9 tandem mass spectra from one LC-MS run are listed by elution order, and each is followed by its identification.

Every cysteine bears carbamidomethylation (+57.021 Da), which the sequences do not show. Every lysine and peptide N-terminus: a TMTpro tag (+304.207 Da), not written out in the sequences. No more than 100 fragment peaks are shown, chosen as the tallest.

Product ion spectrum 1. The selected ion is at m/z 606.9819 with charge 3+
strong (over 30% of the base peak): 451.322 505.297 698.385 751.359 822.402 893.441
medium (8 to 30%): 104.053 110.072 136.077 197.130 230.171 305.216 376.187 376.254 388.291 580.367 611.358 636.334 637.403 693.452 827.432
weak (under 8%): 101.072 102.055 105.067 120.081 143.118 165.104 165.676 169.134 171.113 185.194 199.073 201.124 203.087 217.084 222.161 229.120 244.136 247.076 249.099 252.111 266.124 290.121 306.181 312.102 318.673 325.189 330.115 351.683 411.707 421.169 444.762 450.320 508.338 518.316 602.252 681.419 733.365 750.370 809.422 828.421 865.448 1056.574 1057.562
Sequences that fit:
1. AEMDAAVESCK | almost certain, 99%
Modified residues: only the fixed ones | Precursor neutral mass: 1817.924 Da
Ions assigned: 751.359 [b4] | 451.322 [y1] | 822.402 [b5] | 893.441 [b6] | 505.297 [b2] | 698.385 [y3] | 611.358 [y2] | 104.053 [Imm-M] | 305.216 [intact tag] | 636.334 [b3] | 376.254 [b1] | 827.432 [y4] | 143.118 [int AV-CO] | 201.124 [int VE-CO] | 199.073 [int ES-H2O] | 306.181 [y2(2+)] | 102.055 [Imm-E] | 247.076 [int MD] | 229.120 [int VE] | 809.422 [y4-H2O] | 865.448 [a6] | 217.084 [int ES] | 171.113 [int AV]

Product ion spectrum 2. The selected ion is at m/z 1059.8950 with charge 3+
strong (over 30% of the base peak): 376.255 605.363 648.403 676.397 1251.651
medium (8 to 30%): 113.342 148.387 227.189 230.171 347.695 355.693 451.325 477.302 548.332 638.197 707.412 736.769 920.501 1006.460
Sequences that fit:
1. ATAGAPPDSSLVTYELHSRPEQDK | highly likely, 90%
Modified residues: only the fixed ones | Precursor neutral mass: 3176.663 Da
Ions assigned: 676.397 [b5] | 605.363 [b4] | 1251.651 [y19(2+)] | 376.255 [b1] | 648.403 [a5] | 920.501 [y5] | 477.302 [b2] | 451.325 [y1] | 548.332 [b3]

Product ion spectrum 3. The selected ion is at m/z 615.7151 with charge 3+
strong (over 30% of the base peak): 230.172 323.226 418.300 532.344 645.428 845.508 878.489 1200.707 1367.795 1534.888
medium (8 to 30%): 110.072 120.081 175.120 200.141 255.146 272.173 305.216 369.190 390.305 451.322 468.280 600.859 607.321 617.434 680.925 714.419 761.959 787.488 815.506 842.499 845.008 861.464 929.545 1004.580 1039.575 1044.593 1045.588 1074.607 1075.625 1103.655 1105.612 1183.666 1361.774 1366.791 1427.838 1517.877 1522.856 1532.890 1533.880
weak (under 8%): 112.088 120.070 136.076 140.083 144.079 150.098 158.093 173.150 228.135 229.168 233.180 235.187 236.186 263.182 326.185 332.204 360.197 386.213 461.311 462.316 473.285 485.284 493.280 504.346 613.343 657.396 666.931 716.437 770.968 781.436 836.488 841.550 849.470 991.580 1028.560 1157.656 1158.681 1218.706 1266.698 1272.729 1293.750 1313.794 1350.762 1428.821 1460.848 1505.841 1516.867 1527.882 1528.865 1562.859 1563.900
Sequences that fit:
1. RARCVPRPPK | highly likely, 95%
Modified residues: only the fixed ones | Precursor neutral mass: 1844.123 Da
Ions assigned: 1200.707 [b7] | 532.344 [b2] | 645.428 [y3] | 1367.795 [y9-NH3] | 305.216 [intact tag] | 600.859 [b7(2+)] | 929.545 [b5-H2O] | 451.322 [y1] | 1044.593 [b6] | 1183.666 [b7-NH3] | 112.088 [Imm-R-NH3] | 1313.794 [y8] | 657.396 [y8(2+)] | 461.311 [b1] | 1157.656 [y7]

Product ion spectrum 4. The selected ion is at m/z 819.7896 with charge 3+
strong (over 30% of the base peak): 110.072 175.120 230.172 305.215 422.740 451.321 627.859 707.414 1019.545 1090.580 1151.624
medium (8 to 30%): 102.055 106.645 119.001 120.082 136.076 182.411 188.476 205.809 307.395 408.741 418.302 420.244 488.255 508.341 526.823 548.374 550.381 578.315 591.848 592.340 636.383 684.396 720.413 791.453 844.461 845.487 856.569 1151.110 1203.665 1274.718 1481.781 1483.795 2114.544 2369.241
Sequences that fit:
1. DKEAMALASSVQGCLIR | highly likely, 90%
Modified residues: only the fixed ones | Precursor neutral mass: 2456.347 Da
Ions assigned: 175.120 [y1] | 1090.580 [y10] | 627.859 [b6(2+)] | 305.215 [intact tag] | 1019.545 [y9] | 592.340 [b5(2+)] | 420.244 [b1] | 1274.718 [y12] | 684.396 [b7(2+)] | 1203.665 [y11] | 526.823 [b4(2+)] | 845.487 [y7] | 102.055 [Imm-E]

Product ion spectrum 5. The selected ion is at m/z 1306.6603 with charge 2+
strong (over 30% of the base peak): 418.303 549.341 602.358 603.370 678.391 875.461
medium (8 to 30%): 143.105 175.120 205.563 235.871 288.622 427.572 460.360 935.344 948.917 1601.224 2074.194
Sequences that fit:
1. LMELSATVENETDTGDAGVSLR | highly likely, 90%
Modified residues: only the fixed ones | Precursor neutral mass: 2611.306 Da
Ions assigned: 602.358 [y6] | 875.461 [y9] | 418.303 [b1] | 678.391 [b3] | 549.341 [b2] | 175.120 [y1]

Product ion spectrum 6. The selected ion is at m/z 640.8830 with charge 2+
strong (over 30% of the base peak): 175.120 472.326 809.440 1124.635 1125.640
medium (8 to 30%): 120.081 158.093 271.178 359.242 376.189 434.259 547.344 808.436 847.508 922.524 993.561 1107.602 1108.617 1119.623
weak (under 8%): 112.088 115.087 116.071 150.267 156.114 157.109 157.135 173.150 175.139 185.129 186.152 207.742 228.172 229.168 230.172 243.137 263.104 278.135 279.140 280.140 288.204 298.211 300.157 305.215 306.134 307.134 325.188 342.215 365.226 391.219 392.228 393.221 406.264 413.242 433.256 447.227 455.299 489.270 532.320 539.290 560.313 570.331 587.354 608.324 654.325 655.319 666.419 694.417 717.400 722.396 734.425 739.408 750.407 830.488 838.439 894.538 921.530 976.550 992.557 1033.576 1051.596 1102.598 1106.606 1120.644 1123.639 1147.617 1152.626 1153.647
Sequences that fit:
1. ELFDLALR | almost certain, 99%
Modified residues: only the fixed ones | Precursor neutral mass: 1279.751 Da
Ions assigned: 472.326 [y4] | 175.120 [y1] | 809.440 [b4] | 847.508 [y7] | 271.178 [y2-NH3] | 547.344 [b2] | 434.259 [b1] | 922.524 [b5] | 376.189 [int LFD] | 158.093 [y1-NH3] | 120.081 [Imm-F] | 993.561 [b6] | 359.242 [y3] | 587.354 [y5] | 694.417 [b3] | 734.425 [y6] | 342.215 [y3-NH3] | 185.129 [int LA] | 288.204 [y2] | 157.135 [int LA-CO] | 455.299 [y4-NH3] | 263.104 [int FD] | 300.157 [int DLA] | 570.331 [y5-NH3] | 447.227 [int FDLA] | 112.088 [Imm-R-NH3] | 406.264 [a1] | 666.419 [a3] | 305.215 [intact tag] | 830.488 [y7-NH3] | 413.242 [int DLAL] | 489.270 [int LFDL] | 157.109 [y1-H2O] | 717.400 [y6-NH3]

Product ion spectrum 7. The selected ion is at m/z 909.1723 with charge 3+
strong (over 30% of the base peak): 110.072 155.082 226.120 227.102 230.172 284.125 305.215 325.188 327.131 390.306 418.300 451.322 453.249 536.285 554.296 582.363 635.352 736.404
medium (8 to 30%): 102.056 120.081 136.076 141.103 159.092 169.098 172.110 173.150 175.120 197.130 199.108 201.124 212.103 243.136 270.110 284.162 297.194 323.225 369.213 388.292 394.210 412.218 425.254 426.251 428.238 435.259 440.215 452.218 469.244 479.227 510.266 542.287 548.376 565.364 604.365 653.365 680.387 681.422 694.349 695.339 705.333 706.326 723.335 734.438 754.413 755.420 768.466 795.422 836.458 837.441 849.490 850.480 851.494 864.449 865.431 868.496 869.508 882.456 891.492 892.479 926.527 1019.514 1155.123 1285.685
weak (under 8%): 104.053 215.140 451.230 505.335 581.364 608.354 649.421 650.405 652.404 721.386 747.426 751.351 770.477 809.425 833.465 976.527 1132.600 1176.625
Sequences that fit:
1. IPPQELEGLIQAIHSDDNK | almost certain, 99%
Modified residues: only the fixed ones | Precursor neutral mass: 2724.495 Da
Ions assigned: 418.300 [b1] | 451.322 [y1] | 305.215 [intact tag] | 110.072 [Imm-H] | 390.306 [a1] | 882.456 [y5] | 1019.514 [y6] | 452.218 [int PPQE] | 510.266 [y6(2+)] | 565.364 [y2] | 869.508 [b5] | 864.449 [y5-H2O] | 851.494 [b5-H2O] | 102.056 [Imm-E] | 680.387 [y3] | 694.349 [int PPQELE] | 795.422 [y4] | 865.431 [y5-NH3] | 1132.600 [y7]

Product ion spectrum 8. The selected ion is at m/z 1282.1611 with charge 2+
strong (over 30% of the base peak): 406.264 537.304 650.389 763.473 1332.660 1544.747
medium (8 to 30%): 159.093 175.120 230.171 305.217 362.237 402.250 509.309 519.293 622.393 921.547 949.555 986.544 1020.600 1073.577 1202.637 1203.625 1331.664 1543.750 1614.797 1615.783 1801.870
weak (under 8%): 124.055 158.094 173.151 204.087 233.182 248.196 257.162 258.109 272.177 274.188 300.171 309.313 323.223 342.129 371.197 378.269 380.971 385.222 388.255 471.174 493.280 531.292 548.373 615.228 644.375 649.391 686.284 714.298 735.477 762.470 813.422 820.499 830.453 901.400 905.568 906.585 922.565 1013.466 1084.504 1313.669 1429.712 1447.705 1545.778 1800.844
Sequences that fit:
1. TMILWAPDEESGVWLEQVR | highly likely, 90%
Modified residues: only the fixed ones | Precursor neutral mass: 2562.308 Da
Ions assigned: 650.389 [b3] | 537.304 [b2] | 763.473 [b4] | 406.264 [b1] | 1544.747 [y13 iso1] | 1332.660 [y11 iso1] | 622.393 [a3] | 1543.750 [y13] | 175.120 [y1] | 1331.664 [y11] | 949.555 [b5] | 1020.600 [b6] | 1073.577 [y9] | 402.250 [y3] | 509.309 [a2] | 305.217 [intact tag] | 159.093 [Imm-W] | 519.293 [b2-H2O] | 986.544 [y8] | 342.129 [int PDE] | 644.375 [y5] | 735.477 [a4] | 378.269 [a1] | 471.174 [int PDEE] | 830.453 [y6] | 272.177 [int LW-CO] | 615.228 [int PDEESG] | 813.422 [y6-NH3] | 158.094 [y1-NH3] | 300.171 [int LW] | 274.188 [y2] | 531.292 [y4] | 371.197 [int LEQ] | 257.162 [y2-NH3] | 385.222 [y3-NH3] | 258.109 [int EQ]

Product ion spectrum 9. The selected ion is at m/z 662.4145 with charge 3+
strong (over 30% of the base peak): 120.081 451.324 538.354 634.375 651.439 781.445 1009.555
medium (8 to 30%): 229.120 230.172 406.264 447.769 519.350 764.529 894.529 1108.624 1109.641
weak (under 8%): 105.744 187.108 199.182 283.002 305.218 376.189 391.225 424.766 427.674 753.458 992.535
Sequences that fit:
1. TLDFIDVLLLSK | almost certain, 99%
Modified residues: only the fixed ones | Precursor neutral mass: 1984.222 Da
Ions assigned: 1009.555 [b6] | 781.445 [b4] | 634.375 [b3] | 538.354 [y2] | 120.081 [Imm-F] | 651.439 [y3] | 451.324 [y1] | 1108.624 [b7] | 229.120 [int LD] | 764.529 [y4] | 519.350 [b2] | 406.264 [b1] | 894.529 [b5] | 305.218 [intact tag] | 376.189 [int LDF]

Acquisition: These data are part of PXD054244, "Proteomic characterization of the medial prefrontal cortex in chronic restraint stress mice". In terms of species, the sample is from Mus musculus. Recorded for this sample: material: medial prefrontal cortex. The proteins had been digested by trypsin. Instrument = Orbitrap Fusion Lumos.